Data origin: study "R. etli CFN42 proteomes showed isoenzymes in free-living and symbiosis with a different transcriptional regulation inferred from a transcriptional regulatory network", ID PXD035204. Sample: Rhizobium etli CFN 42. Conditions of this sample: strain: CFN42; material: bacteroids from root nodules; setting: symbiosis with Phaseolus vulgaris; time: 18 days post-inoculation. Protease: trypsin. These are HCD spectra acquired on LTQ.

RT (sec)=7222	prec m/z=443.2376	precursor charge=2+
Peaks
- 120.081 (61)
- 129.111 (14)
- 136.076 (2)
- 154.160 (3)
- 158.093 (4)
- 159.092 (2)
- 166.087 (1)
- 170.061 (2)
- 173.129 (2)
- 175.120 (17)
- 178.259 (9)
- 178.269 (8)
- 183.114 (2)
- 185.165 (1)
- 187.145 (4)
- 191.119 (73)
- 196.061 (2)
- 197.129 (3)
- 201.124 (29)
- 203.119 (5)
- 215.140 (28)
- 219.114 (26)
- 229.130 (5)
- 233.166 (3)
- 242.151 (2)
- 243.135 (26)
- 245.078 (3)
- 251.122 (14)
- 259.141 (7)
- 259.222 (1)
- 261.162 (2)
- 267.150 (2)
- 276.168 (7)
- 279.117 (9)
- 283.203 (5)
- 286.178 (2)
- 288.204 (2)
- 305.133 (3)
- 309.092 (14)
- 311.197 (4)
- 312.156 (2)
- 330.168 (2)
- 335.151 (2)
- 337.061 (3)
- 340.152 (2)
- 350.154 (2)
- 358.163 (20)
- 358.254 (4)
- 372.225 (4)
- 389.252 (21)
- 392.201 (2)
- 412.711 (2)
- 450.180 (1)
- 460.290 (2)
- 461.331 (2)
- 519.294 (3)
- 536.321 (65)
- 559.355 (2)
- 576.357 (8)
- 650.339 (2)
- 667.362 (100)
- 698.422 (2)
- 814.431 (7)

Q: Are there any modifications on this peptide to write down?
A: No, nothing to report.

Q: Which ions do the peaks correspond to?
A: y1 +R 175.120; y2 +T 276.168; y3 +L 389.252; y4 +F 536.321; y5 +M 667.362; y6 +F 814.431; b2 +AF 219.114; b3 +M 350.154; y1-NH3 158.093; y2-NH3 259.141; y3-NH3 372.225; y4-NH3 519.294; y5-NH3 650.339; a2 191.119; int(LT-CO) 187.145; int(LT-H2O) 197.129; int(LT) 215.140; int(FL-CO) 233.166; int(FM-CO) 251.122; int(FL) 261.162; int(FM) 279.117; int(MFL) 392.201; imm. F 120.081

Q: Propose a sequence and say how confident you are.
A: AFMFLTR (firm, 99%)

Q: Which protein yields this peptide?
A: Hypothetical conserved protein (RHE_CH01236, Q2KAU5), residues 182 to 188.

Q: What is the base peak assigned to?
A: The m/z 667.362 peak is y5, meaning the last 5 residues (MFLTR), charge 1+.